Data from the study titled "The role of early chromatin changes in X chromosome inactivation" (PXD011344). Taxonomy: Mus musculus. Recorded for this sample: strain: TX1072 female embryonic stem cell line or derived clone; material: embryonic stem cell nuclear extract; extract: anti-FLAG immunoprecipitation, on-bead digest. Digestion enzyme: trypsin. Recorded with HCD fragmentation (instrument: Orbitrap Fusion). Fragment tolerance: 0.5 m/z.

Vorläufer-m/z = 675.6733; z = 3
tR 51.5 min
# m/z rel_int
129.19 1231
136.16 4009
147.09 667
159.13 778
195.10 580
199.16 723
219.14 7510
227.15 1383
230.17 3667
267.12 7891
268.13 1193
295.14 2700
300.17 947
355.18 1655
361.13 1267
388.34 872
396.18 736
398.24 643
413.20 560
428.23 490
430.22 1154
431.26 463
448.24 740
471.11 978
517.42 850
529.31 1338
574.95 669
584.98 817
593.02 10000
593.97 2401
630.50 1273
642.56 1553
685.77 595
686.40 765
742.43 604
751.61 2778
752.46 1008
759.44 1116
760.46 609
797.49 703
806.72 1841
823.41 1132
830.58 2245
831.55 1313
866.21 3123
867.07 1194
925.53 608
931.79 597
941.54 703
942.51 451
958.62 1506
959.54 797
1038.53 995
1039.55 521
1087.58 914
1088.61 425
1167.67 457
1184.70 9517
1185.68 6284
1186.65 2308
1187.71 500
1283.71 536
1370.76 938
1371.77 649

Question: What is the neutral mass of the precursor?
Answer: 2023.998 Da = 3 × (m/z − 1.00728).

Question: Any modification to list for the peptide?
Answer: None.

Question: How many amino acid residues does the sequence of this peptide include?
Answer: The peptide has 17 residues.

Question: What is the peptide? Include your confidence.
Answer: YMTQMSVPEQAELEKLK
Posterior probability: 99%
Lower-ranked matches: none

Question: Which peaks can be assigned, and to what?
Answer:
| m/z | ion |
|---|---|
| 129.19 | y1-H2O |
| 136.16 | imm Y |
| 147.09 | y1 |
| 267.12 | a2 |
| 295.14 | b2 |
| 388.34 | y3 |
| 396.18 | b3 |
| 517.42 | y4 |
| 593.02 | y10^2 |
| 630.50 | y5 |
| 642.56 | y11^2 |
| 751.61 | y13^2 |
| 759.44 | y6 |
| 760.46 | y6+i |
| 806.72 | y14-H2O^2 |
| 823.41 | b7-H2O |
| 830.58 | y7 |
| 831.55 | y7+i |
| 866.21 | y15^2 |
| 941.54 | y8-NH3 |
| 942.51 | y8-NH3+i |
| 958.62 | y8 |
| 959.54 | y8+i |
| 1087.58 | y9 |
| 1088.61 | y9+i |
| 1184.70 | y10 |
| 1185.68 | y10+i |
| 1283.71 | y11 |
| 1370.76 | y12 |
| 1371.77 | y12+i |